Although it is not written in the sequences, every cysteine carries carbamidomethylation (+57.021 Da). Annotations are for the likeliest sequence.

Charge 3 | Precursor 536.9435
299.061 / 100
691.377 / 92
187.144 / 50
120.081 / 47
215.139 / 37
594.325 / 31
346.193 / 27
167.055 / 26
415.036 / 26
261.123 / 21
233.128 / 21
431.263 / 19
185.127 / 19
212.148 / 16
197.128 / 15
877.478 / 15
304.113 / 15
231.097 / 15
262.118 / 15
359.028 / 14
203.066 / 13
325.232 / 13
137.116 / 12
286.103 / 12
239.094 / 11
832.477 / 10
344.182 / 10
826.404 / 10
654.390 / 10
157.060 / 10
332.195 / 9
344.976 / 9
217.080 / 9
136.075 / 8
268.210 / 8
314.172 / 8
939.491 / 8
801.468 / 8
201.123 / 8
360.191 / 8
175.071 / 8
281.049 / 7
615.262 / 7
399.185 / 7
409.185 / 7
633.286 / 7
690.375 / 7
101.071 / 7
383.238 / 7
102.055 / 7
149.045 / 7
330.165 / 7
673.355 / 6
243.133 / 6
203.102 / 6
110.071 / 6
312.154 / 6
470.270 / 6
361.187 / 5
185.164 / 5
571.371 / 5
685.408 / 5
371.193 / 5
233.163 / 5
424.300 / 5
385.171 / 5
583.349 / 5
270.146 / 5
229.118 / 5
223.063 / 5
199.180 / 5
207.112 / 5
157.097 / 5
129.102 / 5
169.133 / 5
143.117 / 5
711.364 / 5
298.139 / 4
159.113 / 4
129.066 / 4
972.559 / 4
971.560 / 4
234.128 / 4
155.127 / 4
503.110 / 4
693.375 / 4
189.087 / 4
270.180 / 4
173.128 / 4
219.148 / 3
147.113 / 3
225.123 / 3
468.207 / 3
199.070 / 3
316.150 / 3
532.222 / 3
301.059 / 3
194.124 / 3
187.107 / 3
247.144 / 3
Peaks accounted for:
185.127: y1 +R(+10.01)
332.195: y2 +F
431.263: y3 +V
594.325: y4 +Y
691.377: y5 +P
346.193: y5²⁺
877.478: y7 +SV
203.066: b2 +SD
304.113: b3 +T
532.222: b5 +ID
286.103: b3-H2O
399.185: b4-H2O
615.262: b6-H2O
175.071: a2
298.139: int. DTV-H2O
312.154: int. DTI-H2O
316.150: int. DTV
330.165: int. DTI
360.191: int. VPY
120.081: imm. F
136.075: imm. Y
Candidates, best first:
  SDTIDTVSVPYVFR(+10.01) [firm, 99%]
PTMs: a heavy SILAC label on R14; Theoretical neutral mass: 1607.8071 Da; Mass error: +1.0 ppm; Bonds covered: 9 of 13; Order not fixed by the main ion series: S1-D2, I4-D5, T6-V7, S8-V9

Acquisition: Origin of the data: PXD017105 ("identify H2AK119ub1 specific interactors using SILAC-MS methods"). In terms of species, the sample is from Homo sapiens. Experimental condition: strain: HEK293T; material: nuclear extract pull-down; extract: mononucleosome pull-down, in-gel digest; bait: H2AK119ub1 mononucleosome and unmodified H2A mononucleosome mixed. Proteolysis was carried out with trypsin. For these measurements the instrument was Q Exactive and fragmentation was done by HCD.